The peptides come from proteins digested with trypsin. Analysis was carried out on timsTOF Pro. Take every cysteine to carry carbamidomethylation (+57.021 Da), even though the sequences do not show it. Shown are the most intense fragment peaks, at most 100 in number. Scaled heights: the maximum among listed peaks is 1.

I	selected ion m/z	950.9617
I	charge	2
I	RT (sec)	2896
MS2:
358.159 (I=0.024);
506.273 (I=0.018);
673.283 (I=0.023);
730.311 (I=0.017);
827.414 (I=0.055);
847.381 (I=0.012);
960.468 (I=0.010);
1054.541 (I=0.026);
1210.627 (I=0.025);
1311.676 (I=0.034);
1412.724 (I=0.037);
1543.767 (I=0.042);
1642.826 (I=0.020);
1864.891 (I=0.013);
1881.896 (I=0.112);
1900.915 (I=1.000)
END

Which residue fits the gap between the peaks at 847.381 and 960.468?
Peak-to-peak difference 113.087; matches leucine or isoleucine (L/I), residue mass 113.084.

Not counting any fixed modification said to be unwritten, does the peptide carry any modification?
Negative.

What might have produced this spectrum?
1. EEVMTTGVLNPSHYPAR, probability 0.99

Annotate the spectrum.
precursor 1900.915, y7 827.414, y14 1543.767, y13 1412.724, y12 1311.676, y9 1054.541, y11 1210.627, b3 358.159, b6-H2O 673.283, y15 1642.826, y4 506.273, b7-H2O 730.311, b8 847.381, b9 960.468

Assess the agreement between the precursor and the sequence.
Against the calculated m/z of 950.9647, the error is -3.2 ppm.

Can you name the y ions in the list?
y4, y7, y9, y11, y12, y13, y14 and y15.

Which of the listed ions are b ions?
b3, b8 and b9.

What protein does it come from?
Cystatin LXN-type domain-containing protein (LOC110507055, A0A8K9XJB6, Oncorhynchus mykiss), residues 87 to 103 (shared; other genes: 1).